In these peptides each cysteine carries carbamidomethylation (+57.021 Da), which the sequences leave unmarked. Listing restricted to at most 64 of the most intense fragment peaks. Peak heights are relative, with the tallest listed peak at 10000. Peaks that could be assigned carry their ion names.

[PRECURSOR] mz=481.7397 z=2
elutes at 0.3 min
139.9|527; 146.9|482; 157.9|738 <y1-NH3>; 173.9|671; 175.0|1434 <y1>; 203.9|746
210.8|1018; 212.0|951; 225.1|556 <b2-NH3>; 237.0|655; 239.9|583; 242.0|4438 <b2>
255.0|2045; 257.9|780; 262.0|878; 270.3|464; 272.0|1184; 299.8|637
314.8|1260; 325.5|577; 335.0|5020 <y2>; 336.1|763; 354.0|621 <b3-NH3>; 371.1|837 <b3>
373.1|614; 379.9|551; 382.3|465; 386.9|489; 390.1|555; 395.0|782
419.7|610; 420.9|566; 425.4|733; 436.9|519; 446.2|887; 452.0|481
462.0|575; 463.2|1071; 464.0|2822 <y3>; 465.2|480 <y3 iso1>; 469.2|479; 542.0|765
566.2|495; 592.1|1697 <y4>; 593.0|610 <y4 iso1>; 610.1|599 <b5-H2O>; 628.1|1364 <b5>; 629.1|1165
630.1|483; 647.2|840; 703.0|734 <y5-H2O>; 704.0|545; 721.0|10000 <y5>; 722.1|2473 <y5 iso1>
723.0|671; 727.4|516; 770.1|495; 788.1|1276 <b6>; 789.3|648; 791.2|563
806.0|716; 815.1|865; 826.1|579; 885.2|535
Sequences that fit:
- LKEQECR - high
Mods: only the fixed ones; Precursor error: -0.3 ppm; Precursor neutral mass: 961.465 Da; Residues whose order the peaks leave open: L1-K2

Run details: This one is from Mus musculus. The enzyme used for digestion was trypsin. Spectra were acquired on LTQ Orbitrap Velos. Low-resolution MS/MS; allow 0.5 m/z on fragment masses.